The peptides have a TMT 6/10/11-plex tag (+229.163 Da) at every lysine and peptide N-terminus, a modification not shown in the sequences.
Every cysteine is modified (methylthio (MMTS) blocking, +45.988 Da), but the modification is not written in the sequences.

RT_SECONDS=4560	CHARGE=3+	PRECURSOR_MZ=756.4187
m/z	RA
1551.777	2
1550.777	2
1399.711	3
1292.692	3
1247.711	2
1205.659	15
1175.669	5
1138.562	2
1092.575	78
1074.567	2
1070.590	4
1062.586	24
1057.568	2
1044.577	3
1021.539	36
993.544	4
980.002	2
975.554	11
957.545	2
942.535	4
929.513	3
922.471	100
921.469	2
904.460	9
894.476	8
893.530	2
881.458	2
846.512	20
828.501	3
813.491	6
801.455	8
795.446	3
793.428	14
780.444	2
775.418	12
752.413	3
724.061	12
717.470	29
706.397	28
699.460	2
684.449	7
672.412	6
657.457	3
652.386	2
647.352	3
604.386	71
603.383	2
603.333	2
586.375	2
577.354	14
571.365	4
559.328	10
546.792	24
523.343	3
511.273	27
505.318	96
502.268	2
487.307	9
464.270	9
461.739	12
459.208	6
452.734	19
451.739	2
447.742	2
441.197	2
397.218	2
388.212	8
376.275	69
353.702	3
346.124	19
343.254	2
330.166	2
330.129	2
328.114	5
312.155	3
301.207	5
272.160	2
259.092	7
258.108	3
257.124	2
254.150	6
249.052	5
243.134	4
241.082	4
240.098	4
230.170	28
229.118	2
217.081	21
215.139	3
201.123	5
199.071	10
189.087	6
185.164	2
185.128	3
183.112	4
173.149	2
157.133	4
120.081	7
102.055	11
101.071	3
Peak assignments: 102.055 = imm(E); 157.133 = internal AI-CO; 183.112 = internal IS-H2O; 185.128 = internal AI; 189.087 = internal ES-CO; 199.071 = internal ES-H2O; 201.123 = internal IS; 215.139 = internal LE-CO; 217.081 = internal ES; 229.118 = internal EV; 230.170 = intact tag; 241.082 = internal EE-H2O; 243.134 = internal LE; 254.150 = internal AIS-H2O; 259.092 = internal EE; 272.160 = internal AIS; 301.207 = b1; 312.155 = internal LES-H2O; 328.114 = internal ESE-H2O; 330.166 = internal LES; 346.124 = internal ESE; 376.275 = y1; 459.208 = internal LESE; 464.270 = b2; 487.307 = y2-H2O; 505.318 = y2; 577.354 = b3; 586.375 = y3-H2O; 604.386 = y3; 699.460 = y4-H2O; 706.397 = b4; 717.470 = y4; 775.418 = b5-H2O; 793.428 = b5; 828.501 = y5-H2O; 846.512 = y5; 894.476 = a6; 904.460 = b6-H2O; 922.471 = b6; 957.545 = y6-H2O; 975.554 = y6; 993.544 = a7; 1021.539 = b7; 1044.577 = y7-H2O; 1062.586 = y7; 1074.567 = b8-H2O; 1092.575 = b8; 1175.669 = y8; 1205.659 = b9; 1292.692 = b10; 1550.777 = b12; 1551.777 = b12 isotope
Peptide: AYLESEVAISEELVQ[Deamidated]K
ID confidence: 99%
Modified residues: deamidation on Q15
Molecular formula: C96[13C]8H169N19[15N]2O34
Calculated mass: 2266.2350 Da
Error: -0.3 ppm
Intensity explained: 78%
From protein: Reticulon-4 (Rtn4, Q99P72)
Location: 1045-1060
Order taken from the database: none

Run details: The sample was taken from Mus musculus. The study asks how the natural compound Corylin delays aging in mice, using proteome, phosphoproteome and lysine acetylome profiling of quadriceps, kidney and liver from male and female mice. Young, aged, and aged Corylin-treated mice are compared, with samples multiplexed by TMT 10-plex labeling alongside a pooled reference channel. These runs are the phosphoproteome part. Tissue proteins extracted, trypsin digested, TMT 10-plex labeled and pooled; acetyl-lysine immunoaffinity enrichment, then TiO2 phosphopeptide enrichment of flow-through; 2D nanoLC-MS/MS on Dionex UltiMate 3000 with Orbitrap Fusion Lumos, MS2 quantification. Conditions of this sample: strain: C57BL/6J; material: quadriceps muscle; extract: TiO2 phosphopeptide enrichment (acetyl-lysine flow-through); sex: female; mixed groups: young, aged, aged + Corylin, pooled reference. The protein sample was treated with trypsin for digestion. Acquired on Orbitrap Fusion Lumos.